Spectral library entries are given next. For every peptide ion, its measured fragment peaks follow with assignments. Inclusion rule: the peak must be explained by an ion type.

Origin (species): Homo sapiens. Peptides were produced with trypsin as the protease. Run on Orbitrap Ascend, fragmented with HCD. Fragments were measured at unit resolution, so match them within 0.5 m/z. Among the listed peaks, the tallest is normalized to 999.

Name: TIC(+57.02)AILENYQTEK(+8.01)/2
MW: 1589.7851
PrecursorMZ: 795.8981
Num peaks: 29
135.99 56 imm. Y
155.06 48 y_1+
187.10 354 a_2+
215.11 236 b_2+
266.08 59 y_2-H2O+
284.11 138 y_2+
357.17 97 b_3-H2O+
375.15 219 b_3+
385.26 184 y_3+
428.24 255 b_4-H2O+
446.15 203 b_4+
495.26 54 y_4-H2O+
513.29 155 y_4+
514.30 47 y_4+ 13C
541.35 65 b_5-H2O+
559.27 93 b_5+
654.47 101 b_6-H2O+
658.43 77 y_5-H2O+
676.36 202 y_5+
786.74 92 p-H2O++
790.43 308 y_6+
901.51 78 y_7-H2O+
919.45 539 y_7+
920.34 60 y_7+ 13C
1032.61 999 y_8+
1145.60 473 y_9+
1216.59 245 y_10+
1376.69 343 y_11+
1377.81 60 y_11+ 13C
Probability correct: 0.99

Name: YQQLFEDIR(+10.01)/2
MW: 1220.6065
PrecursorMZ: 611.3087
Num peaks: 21
167.12 21 y_1-H2O+
185.12 96 y_1+
275.06 142 b_2-NH3+
280.21 37 y_2-H2O+
292.09 368 b_2+
298.15 739 y_2+
392.13 62 a_3+
403.14 56 b_3-NH3+
413.23 128 y_3+
420.17 168 b_3+
520.92 90 y_8-H2O++
524.23 23 y_4-H2O+
533.29 29 b_4+
542.30 159 y_4+
671.32 32 y_5-H2O+
689.38 519 y_5+
802.50 526 y_6+
912.53 162 y_7-H2O+
913.52 220 y_7-NH3+
930.52 999 y_7+
1058.58 39 y_8+
Probability correct: 0.99

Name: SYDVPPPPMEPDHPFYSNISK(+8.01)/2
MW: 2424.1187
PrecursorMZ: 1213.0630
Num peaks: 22
222.99 91 a_2+
355.18 115 y_3+
366.08 486 b_3+
556.43 68 y_5+
641.33 78 b_6-H2O+
756.27 77 b_7+
826.57 129 y_14-H2O++
884.00 319 y_15++
932.50 462 y_16++
963.53 144 y_8+
981.01 999 y_17++
1088.06 69 y_19++
1100.52 281 y_9+
1113.45 69 b_10+
1204.34 212 p-H2O++
1312.62 86 y_11+
1441.67 91 y_12+
1669.68 121 y_14+
1748.85 72 y_15-H2O+
1766.72 254 y_15+
1863.84 215 y_16+
1960.79 120 y_17+
Probability correct: 0.98

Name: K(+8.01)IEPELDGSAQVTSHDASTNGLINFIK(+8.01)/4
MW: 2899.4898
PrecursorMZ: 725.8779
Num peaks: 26
155.12 166 y_1+
268.20 186 y_2+
303.15 330 b_5++
379.19 333 b_3+
529.34 577 y_4+
605.25 418 b_5+
642.44 999 y_5+
643.32 160 y_5+ 13C
718.48 480 b_6+
755.53 226 y_6+
763.12 277 y_14++
801.19 269 b_15++
812.56 516 y_7+
833.51 520 b_7+
858.45 395 b_16++
890.45 173 b_8+
926.61 431 y_8+
927.59 196 y_8+ 13C
937.53 364 b_18++
959.51 344 b_9-H2O+
960.55 142 b_9-H2O+ 13C
977.51 318 b_9+
1048.56 210 b_10+
1049.46 165 b_10+ 13C
1073.68 550 b_21++
1114.59 184 y_10+
Probability correct: 0.99

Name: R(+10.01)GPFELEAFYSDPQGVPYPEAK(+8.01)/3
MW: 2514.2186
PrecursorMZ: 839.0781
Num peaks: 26
155.06 115 y_1+
226.09 200 y_2+
355.13 92 y_3+
420.20 116 b_7++
452.24 672 y_4+
547.38 221 y_10++
597.39 160 b_5+
615.27 94 y_5+
694.43 122 y_6-H2O+
712.39 999 y_6+
713.56 124 y_6+ 13C
811.55 149 y_7+
868.52 266 y_8+
869.37 90 y_8+ 13C
902.62 111 b_16++
910.56 384 b_8+
911.67 117 b_8+ 13C
1057.61 539 b_9+
1058.46 115 b_9+ 13C
1093.60 301 y_10+
1146.62 121 y_20++
1220.62 128 b_10+
1295.62 124 y_12+
1307.60 95 b_11+
1422.57 707 b_12+
1423.56 171 b_12+ 13C
Probability correct: 0.99